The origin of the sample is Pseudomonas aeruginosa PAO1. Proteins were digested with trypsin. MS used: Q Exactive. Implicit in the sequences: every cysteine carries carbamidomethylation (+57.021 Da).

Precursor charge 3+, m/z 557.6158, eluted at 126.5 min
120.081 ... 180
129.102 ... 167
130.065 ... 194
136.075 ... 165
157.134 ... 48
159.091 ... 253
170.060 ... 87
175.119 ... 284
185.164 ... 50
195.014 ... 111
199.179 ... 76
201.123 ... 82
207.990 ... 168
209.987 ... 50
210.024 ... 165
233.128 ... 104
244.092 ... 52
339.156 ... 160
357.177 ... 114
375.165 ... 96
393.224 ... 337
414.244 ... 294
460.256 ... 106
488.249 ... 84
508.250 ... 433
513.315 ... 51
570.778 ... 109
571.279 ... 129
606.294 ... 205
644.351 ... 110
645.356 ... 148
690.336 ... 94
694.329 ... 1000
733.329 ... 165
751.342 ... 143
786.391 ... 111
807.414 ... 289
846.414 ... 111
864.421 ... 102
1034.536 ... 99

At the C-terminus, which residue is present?
R (arginine).

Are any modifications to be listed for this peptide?
The answer is no.

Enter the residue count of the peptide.
14 residues.

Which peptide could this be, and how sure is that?
1) QFTPYGGLIWDFAR (firm)

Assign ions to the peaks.
175.119 = y1, 393.224 = y3, 508.250 = y4, 807.414 = y6, 1034.536 = y9, 751.342 = b7, 864.421 = b8, 339.156 = y5-NH3^2+, 733.329 = b7-H2O, 846.414 = b8-H2O, 375.165 = PYGG internal, 488.249 = PYGGL internal, 120.081 = imm F, 136.075 = imm Y, 159.091 = imm W

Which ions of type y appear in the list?
y1, y3, y4, y6 and y9.

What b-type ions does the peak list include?
b7 and b8.

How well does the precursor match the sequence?
Theoretical m/z 557.6157; mass error +0.2 ppm.

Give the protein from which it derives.
Fe(3+)-pyochelin receptor (fptA, P42512), residues 476 to 489.